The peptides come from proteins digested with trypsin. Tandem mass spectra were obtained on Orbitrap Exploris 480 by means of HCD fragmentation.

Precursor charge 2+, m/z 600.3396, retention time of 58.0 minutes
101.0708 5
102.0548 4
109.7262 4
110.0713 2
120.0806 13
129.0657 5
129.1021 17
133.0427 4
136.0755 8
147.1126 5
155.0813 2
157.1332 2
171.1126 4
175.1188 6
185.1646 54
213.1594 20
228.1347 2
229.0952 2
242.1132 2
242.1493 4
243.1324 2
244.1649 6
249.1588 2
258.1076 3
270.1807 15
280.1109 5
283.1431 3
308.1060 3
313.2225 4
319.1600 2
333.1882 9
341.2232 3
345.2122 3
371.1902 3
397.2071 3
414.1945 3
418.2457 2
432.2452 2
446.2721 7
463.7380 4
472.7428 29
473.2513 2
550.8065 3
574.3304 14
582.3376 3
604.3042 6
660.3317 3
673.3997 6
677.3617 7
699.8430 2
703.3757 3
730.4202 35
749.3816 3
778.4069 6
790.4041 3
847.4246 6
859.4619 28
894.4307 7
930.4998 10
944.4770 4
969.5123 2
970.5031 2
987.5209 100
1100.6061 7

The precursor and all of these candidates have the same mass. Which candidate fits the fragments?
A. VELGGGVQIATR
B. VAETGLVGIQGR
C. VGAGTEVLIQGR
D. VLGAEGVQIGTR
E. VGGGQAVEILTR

Option D. Tally of matched b and y ions: 3 for A, 4 for B, 4 for C, 13 for D and 3 for E.

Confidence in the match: confident
Assignments: 101.07 imm. Q; 102.05 imm. E; 129.07 internal GA; 171.11 internal LG; 175.12 y1+; 185.16 a2+; 213.16 b2+; 228.13 internal VQ; 242.15 internal QI; 258.11 internal GAE; 270.18 b3+; 333.19 y3+; 371.19 internal LGAE; 446.27 y4+; 550.81 y11++; 574.33 y5+; 673.40 y6+; 730.42 y7+; 859.46 y8+; 930.50 y9+; 969.51 y10-H2O+; 970.50 y10-NH3+; 987.52 y10+; 1100.61 y11+